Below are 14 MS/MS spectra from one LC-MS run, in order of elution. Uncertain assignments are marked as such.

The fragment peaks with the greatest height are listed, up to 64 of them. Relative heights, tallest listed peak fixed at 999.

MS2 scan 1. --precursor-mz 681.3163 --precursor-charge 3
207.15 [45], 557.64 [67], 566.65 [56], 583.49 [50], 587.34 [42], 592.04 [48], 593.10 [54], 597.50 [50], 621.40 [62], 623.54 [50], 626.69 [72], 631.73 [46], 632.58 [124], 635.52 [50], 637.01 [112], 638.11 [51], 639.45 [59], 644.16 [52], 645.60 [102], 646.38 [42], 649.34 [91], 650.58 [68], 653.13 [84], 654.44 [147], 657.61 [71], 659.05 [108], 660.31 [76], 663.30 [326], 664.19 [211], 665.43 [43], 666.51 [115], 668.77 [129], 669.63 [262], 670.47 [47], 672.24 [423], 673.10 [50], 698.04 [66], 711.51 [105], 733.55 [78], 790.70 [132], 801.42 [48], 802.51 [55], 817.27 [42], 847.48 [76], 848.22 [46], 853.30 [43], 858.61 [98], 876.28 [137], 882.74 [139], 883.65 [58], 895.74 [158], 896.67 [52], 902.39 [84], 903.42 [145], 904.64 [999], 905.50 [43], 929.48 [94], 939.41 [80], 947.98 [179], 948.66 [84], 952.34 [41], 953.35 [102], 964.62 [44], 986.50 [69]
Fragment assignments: y6 654.44, y7 801.42, y8 929.48, y11²⁺ 669.63, y12²⁺ 698.04, y13²⁺ 733.55, y14²⁺ 790.70, y15²⁺ 847.48, y16²⁺ 876.28, y17²⁺ 904.64, y18²⁺ 947.98, y18³⁺ 632.58, b12²⁺ 621.40, b18²⁺ 948.66, a2 207.15
Best candidate: FSGGNNAGH(cam)TIQFGGETYK
Conf.: 0.60
Next best: FSGGNNAGHTIQFGGE(cam)TYK, probability 0.10
Too few site-determining ions to place the modification firmly.

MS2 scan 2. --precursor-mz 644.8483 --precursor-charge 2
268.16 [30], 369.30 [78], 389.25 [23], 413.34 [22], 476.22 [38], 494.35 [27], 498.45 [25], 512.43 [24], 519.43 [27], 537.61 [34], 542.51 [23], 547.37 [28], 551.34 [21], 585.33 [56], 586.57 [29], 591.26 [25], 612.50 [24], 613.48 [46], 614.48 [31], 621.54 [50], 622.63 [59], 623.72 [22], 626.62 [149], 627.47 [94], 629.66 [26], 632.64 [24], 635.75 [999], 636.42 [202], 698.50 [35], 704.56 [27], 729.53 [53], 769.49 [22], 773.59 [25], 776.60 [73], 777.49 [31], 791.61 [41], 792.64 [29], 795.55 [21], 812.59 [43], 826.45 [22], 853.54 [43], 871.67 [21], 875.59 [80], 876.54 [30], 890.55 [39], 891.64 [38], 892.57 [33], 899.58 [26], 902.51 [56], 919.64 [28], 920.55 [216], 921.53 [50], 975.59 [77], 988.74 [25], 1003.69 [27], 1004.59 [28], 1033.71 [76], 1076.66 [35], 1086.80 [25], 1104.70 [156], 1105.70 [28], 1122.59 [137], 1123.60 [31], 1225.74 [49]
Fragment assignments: y3 369.30, y4 498.45, y5 585.33, y6 698.50, y7 812.59, y8 975.59, y9 1122.59, b5 704.56, b6 791.61, b7 920.55, b8 1033.71, b9 1104.70, y7-NH3 795.55, b7-H2O 902.51, a9 1076.66, p-H2O²⁺ 635.75, b7+i 921.53, y9+i 1123.60
Best candidate: R(+10)FYNLSEIAR(+10)
Conf.: 0.99

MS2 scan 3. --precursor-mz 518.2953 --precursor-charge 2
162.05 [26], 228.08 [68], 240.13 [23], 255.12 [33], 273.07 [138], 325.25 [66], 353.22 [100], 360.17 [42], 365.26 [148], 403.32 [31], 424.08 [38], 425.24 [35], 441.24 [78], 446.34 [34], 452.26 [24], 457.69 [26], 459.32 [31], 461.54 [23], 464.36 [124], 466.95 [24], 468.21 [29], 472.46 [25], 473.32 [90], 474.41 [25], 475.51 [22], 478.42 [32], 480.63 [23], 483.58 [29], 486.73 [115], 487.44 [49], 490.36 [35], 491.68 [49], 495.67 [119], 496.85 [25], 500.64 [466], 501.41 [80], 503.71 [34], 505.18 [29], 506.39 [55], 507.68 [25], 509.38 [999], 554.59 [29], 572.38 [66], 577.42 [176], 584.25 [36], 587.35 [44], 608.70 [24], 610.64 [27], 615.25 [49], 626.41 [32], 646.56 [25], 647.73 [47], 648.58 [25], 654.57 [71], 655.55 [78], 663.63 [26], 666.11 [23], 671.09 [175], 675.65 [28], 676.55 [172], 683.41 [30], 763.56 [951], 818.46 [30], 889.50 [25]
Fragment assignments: y3 365.26, y4 464.36, y5 577.42, y6 676.55, y7 763.56, b2 273.07, b3 360.17, b4 459.32, b5 572.38, b7 818.46, b8 889.50, b2-H2O 255.12, b4-H2O 441.24, p-H2O²⁺ 509.38
Best candidate: (cam)-SQSVLVFAK
Conf.: 0.70

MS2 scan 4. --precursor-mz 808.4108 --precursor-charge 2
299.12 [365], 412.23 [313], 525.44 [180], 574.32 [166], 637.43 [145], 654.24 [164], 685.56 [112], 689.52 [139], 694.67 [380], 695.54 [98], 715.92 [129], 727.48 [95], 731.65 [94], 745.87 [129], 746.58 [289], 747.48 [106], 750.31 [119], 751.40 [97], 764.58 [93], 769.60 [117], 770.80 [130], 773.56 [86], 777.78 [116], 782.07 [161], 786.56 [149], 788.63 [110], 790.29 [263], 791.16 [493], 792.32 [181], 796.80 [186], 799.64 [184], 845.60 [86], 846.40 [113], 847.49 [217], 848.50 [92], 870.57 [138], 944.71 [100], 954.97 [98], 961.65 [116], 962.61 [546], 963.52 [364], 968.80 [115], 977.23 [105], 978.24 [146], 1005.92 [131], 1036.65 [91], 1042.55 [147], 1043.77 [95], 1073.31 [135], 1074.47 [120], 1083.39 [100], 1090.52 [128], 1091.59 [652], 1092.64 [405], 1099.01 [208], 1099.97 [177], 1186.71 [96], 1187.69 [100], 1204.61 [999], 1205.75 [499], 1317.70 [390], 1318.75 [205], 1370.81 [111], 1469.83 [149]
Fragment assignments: y5 574.32, y6 689.52, y7 746.58, y8 847.49, y9 962.61, y10 1091.59, y11 1204.61, y12 1317.70, y13²⁺ 715.92, b3 299.12, b4 412.23, b5 525.44, b6 654.24, b7 769.60, b8 870.57, b10 1042.55, b13 1370.81, b14 1469.83, y11-H2O 1186.71, y11-NH3 1187.69, b6-NH3 637.43, p-H2O²⁺ 799.64, y7+i 747.48, y8+i 848.50, y9+i 963.52, y10+i 1092.64, y11+i 1205.75, y12+i 1318.75
Best candidate: NALIIEDTGDNN(deam)VVK
Conf.: 0.55
Next best: NALIIEDTGDN(deam)NVVK, probability 0.45
Too few site-determining ions to place the modification firmly.

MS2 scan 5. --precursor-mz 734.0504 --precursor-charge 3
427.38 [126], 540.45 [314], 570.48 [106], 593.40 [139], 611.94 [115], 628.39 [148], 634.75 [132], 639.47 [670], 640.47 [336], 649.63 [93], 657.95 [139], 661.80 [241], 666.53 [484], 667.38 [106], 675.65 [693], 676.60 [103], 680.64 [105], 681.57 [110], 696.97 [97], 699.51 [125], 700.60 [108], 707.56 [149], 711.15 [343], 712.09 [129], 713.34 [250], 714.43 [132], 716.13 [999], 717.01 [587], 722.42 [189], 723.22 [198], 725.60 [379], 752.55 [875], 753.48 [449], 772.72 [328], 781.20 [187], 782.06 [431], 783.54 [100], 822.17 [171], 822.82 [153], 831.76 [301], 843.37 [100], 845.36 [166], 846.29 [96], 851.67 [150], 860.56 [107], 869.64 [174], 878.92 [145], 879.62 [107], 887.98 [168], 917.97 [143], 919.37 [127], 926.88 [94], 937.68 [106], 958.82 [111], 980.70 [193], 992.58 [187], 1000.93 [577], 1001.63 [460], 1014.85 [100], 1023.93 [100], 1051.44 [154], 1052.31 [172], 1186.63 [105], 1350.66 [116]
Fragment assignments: y4 427.38, y5 540.45, y6 639.47, y7 752.55, y8 851.67, y17²⁺ 919.37, y18²⁺ 1000.93, y19²⁺ 1051.44, b6 699.51, b12²⁺ 675.65, b19²⁺ 1023.93, b12-H2O²⁺ 666.53, b13-H2O²⁺ 716.13, b14-H2O²⁺ 772.72, b15-H2O²⁺ 822.17, y9 or b19-H2O²⁺ 1014.85, b11 or y11 1186.63, y6+i 640.47, y7+i 753.48
Best candidate: VTYTPHVDTGDYVIVINASK(+8)
Conf.: 0.99

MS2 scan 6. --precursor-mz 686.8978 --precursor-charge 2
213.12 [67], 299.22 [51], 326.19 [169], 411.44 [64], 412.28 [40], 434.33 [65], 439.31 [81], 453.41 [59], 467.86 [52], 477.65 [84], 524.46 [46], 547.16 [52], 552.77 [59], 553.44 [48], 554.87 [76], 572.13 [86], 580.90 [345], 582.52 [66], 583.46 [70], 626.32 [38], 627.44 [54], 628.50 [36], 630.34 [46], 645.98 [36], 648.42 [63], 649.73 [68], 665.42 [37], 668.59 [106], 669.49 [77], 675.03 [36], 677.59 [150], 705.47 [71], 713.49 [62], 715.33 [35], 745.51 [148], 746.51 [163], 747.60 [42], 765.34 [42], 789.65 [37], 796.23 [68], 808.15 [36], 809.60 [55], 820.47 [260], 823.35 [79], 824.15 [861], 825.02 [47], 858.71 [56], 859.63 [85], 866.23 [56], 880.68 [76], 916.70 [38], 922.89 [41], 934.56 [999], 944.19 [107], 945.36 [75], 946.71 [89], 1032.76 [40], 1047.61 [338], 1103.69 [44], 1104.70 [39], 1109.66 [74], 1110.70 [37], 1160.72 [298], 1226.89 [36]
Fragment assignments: y4 434.33, y6 648.42, y7 705.47, y8 820.47, y9 934.56, y9²⁺ 467.86, y10 1047.61, y10²⁺ 524.46, y11 1160.72, y11²⁺ 580.90, b2 213.12, b3 326.19, b4 439.31, b5 553.44, b6 668.59, b12 1226.89, y11-H2O²⁺ 572.13, b8-NH3 809.60, b11-H2O 1109.66, a4 411.44
Best candidate: IVLINN(deam)GTLGMVK
Conf.: 0.99

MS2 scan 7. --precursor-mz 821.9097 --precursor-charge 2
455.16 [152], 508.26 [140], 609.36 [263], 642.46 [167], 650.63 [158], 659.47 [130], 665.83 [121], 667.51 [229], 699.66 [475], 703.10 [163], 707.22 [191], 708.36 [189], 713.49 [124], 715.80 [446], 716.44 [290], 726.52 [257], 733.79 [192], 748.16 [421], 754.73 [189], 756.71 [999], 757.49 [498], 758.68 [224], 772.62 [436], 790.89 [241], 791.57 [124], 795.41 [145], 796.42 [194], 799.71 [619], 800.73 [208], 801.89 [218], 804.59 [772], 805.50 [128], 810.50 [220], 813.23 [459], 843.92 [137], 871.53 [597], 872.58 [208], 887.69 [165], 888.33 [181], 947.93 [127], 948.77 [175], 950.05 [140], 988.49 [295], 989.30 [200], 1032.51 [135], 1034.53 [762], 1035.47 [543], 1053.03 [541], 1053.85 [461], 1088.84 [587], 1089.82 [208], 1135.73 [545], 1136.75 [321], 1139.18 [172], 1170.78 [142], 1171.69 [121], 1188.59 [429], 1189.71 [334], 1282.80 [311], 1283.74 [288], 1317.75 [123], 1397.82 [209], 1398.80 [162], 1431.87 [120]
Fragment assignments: y4 508.26, y5 609.36, y6 772.62, y10 1188.59, y12²⁺ 715.80, b4 455.16, b6 667.51, b8 871.53, b9 1034.53, b10 1135.73, b11 1282.80, b12 1397.82, b12²⁺ 699.66, b13²⁺ or y13-H2O²⁺ 756.71, p-H2O²⁺ 813.23, b8+i 872.58, b9+i 1035.47, b10+i 1136.75, y10+i 1189.71, b11+i 1283.74, b12+i 1398.80
Best candidate: LVNKPN(deam)GFYTFDNL
Conf.: 0.95

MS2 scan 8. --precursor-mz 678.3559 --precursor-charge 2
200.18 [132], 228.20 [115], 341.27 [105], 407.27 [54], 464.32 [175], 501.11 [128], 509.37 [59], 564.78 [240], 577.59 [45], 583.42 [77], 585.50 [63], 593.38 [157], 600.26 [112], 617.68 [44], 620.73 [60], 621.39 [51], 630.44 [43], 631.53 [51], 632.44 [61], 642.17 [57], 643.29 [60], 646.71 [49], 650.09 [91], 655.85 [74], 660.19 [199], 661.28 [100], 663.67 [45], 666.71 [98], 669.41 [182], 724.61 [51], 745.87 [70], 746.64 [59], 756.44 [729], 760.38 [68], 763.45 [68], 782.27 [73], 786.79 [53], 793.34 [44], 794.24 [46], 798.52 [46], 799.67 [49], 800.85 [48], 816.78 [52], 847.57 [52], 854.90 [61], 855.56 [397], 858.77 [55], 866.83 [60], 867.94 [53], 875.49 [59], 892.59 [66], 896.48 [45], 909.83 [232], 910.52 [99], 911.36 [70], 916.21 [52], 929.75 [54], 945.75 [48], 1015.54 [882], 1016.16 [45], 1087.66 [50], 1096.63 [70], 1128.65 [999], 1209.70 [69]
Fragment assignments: y3 407.27, y4 464.32, y5 593.38, y6 756.44, y7 855.56, y8 1015.54, y9 1128.65, y9²⁺ 564.78, y10²⁺ 621.39, b2 228.20, b3 341.27, b4 501.11, b5 600.26, b6 763.45, b7 892.59, b9 1096.63, b10 1209.70, a2 200.18, p-H2O²⁺ 669.41
Best candidate: (cam)-GLLC(cam)VYEGFLK
Conf.: 0.65

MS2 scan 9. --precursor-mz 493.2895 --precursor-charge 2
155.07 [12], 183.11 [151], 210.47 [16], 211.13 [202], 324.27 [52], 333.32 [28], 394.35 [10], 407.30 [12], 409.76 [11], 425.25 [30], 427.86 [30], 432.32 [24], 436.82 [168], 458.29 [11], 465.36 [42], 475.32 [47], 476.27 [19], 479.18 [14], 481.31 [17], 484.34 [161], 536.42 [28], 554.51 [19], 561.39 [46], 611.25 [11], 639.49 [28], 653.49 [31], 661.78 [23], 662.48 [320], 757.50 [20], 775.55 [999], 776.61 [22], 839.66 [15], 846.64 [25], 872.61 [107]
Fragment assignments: y2 333.32, y3 432.32, y4 561.39, y5 662.48, y6 775.55, y7 846.64, b2 211.13, b3 324.27, b4 425.25, b6 653.49, y6-H2O 757.50, b5-H2O 536.42, a2 183.11, p-H2O²⁺ 484.34, y6+i 776.61
Best candidate: (+26)-IALTEVWK
Conf.: 0.45

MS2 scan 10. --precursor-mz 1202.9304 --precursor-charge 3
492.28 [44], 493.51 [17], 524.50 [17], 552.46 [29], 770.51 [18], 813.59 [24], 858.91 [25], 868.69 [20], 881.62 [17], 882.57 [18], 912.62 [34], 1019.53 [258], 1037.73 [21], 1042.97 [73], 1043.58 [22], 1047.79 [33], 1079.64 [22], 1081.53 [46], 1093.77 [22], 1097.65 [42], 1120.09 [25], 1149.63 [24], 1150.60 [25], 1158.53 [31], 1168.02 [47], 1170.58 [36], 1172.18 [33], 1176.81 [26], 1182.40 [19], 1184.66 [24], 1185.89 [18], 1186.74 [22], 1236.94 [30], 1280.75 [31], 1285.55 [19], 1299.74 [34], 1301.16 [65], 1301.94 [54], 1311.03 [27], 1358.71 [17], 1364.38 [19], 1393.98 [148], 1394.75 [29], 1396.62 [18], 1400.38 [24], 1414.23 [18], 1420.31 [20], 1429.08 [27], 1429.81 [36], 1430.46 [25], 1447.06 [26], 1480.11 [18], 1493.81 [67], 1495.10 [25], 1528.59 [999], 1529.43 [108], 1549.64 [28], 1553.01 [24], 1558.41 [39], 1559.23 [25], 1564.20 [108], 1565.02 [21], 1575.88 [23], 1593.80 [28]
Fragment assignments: y4 492.28, y18²⁺ 1093.77, y22²⁺ 1301.16, y24²⁺ 1393.98, y27²⁺ 1528.59, y28²⁺ 1564.20, b5 552.46, b28²⁺ 1558.41
Best candidate: LGFYAPTAGQEASQLASQYALEKE(cam)DYILPGYR
Conf.: 0.15
Next best: LGFYAPTAGQEASQLASQYALEKED(cam)YILPGYR, probability 0.10; LGFYAPTAGQEASQLASQYALEK(cam)EDYILPGYR, probability 0.10
Too few site-determining ions to place the modification firmly.

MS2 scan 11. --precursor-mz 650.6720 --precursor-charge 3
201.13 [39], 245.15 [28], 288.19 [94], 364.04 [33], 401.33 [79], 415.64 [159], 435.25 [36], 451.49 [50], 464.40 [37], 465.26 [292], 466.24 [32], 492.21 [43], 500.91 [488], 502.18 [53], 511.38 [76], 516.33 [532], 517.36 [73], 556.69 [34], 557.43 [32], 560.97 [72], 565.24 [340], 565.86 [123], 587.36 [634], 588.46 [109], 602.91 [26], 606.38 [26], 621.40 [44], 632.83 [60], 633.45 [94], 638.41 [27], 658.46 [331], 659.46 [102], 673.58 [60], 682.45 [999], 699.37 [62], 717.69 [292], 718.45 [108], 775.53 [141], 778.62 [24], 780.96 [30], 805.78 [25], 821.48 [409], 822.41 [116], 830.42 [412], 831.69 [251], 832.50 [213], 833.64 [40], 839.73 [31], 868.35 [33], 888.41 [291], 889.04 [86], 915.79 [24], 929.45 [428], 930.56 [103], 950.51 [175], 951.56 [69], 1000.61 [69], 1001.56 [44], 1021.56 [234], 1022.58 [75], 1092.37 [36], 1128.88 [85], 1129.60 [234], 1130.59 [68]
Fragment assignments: y2 288.19, y3 401.33, y3²⁺ 201.13, y4 516.33, y5 587.36, y6 658.46, y7 821.48, y8 950.51, y9 1021.56, y9²⁺ 511.38, y10²⁺ 560.97, b4 502.18, b7 830.42, b8 929.45, b8²⁺ 465.26, b9 1000.61, b9²⁺ 500.91, b10 1129.60, b10²⁺ 565.24, b12²⁺ 682.45, b13²⁺ 717.69, b14²⁺ 775.53, b16²⁺ 888.41, b6-H2O 699.37, a2 245.15, y4+i 517.36, y5+i 588.46, y6+i 659.46, y7+i 822.41, b8+i 930.56, y8+i 951.56, b9+i 1001.56, y9+i 1022.58, b10+i 1130.59
Best candidate: (+26)-VFDNSQLVAEYAADIIR
Conf.: 0.85

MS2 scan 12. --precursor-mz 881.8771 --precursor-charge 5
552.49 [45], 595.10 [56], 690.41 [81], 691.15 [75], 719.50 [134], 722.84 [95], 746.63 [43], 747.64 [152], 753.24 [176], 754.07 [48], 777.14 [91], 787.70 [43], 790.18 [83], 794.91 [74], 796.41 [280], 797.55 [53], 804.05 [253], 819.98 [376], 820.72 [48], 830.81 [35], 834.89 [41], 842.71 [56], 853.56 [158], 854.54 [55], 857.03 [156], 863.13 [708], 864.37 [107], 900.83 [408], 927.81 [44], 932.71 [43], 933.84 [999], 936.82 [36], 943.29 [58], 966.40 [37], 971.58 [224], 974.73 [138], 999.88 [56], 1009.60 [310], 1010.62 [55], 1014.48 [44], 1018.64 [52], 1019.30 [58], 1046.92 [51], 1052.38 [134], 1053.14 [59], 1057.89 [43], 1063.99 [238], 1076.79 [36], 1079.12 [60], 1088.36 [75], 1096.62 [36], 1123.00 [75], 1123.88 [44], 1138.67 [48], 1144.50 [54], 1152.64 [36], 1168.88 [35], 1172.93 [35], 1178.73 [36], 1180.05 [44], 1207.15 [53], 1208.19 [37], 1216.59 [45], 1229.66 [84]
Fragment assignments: y13²⁺ 722.84, y20³⁺ 719.50, y21³⁺ 753.24, y22³⁺ 796.41, y23²⁺ 1229.66, y23³⁺ 819.98, y24³⁺ 863.13, y25³⁺ 900.83, y26³⁺ 933.84, y27³⁺ 971.58, y28³⁺ 1009.60, y29³⁺ 1063.99, b11 1216.59, b12²⁺ 690.41, b14²⁺ 804.05, b15²⁺ 853.56, b17²⁺ 974.73
Best candidate: FGEPSKEAQEIYNIVLEAETSAIQAIKPGIPLKDIDHIAR isolated at M+1
Conf.: 0.85

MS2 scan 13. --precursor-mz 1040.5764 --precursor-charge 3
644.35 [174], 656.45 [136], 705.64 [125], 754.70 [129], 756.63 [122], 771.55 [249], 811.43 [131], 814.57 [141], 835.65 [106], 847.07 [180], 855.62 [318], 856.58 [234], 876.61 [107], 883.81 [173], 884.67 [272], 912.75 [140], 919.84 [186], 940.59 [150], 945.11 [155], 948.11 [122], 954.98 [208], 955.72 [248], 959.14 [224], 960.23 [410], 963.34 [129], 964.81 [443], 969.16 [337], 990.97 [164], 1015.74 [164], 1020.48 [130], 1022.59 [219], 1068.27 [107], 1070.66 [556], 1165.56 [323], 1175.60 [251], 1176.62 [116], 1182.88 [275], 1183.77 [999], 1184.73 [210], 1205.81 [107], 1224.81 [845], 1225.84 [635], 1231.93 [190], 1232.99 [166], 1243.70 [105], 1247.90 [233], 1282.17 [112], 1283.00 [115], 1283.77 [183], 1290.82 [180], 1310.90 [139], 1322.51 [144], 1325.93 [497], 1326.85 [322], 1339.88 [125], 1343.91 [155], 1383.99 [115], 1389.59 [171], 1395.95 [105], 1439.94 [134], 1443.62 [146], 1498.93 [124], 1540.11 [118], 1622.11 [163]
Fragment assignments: y6 656.45, y7 771.55, y8 884.67, y9 955.72, y10 1070.66, y11 1183.77, y13 1383.99, y14 1498.93, y18²⁺ 945.11, b11 1231.93, b15 1622.11, b17²⁺ 919.84, b18²⁺ 969.16, b22²⁺ 1175.60, b25²⁺ 1339.88, b26²⁺ 1389.59, b27²⁺ 1439.94, b18-H2O²⁺ 960.23, y11+i 1184.73
Best candidate: IIK(+8)ENIQAALEYGAVDTVIDAIDTIVTSK(+8)
Conf.: 0.99

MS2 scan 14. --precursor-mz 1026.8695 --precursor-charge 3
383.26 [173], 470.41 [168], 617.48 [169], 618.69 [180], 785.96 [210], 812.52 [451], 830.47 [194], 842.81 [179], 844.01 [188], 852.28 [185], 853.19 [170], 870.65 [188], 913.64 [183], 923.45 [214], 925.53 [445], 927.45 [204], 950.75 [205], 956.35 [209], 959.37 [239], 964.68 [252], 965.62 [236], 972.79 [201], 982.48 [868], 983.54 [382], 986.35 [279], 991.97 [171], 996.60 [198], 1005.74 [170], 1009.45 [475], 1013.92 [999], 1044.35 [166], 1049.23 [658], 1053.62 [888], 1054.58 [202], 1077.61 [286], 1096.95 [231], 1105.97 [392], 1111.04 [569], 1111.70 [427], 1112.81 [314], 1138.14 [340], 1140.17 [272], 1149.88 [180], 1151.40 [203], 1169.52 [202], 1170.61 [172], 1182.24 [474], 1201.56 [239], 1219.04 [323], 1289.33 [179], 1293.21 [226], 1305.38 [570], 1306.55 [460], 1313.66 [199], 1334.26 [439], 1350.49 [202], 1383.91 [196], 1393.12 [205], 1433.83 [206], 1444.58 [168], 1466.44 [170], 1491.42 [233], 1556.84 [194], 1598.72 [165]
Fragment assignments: y3 383.26, y4 470.41, y7 812.52, y8 925.53, y10 1111.70, y15²⁺ 844.01, y18²⁺ 1013.92, y19²⁺ 1049.23, y20²⁺ 1105.97, b9 982.48, b10 1053.62, b20²⁺ 1077.61, b24²⁺ 1305.38, y14-NH3 1556.84, b9+i 983.54, b10+i 1054.58, y10+i 1112.81
Best candidate: AVENVNEIIAPEIIEGEFSVLDQVSIDK(+8)
Conf.: 0.90

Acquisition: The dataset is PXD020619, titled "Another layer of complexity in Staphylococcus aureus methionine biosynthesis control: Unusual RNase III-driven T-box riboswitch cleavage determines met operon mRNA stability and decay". Sampled organism(s): Staphylococcus aureus subsp. aureus str. Newman. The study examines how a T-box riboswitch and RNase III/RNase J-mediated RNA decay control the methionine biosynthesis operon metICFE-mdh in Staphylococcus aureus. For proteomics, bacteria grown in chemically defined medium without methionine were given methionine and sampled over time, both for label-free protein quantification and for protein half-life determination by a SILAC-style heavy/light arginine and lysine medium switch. Enzymatic digestion was performed using trypsin. Acquired with CID fragmentation. Fragments were measured at unit resolution, so match them within 0.5 m/z.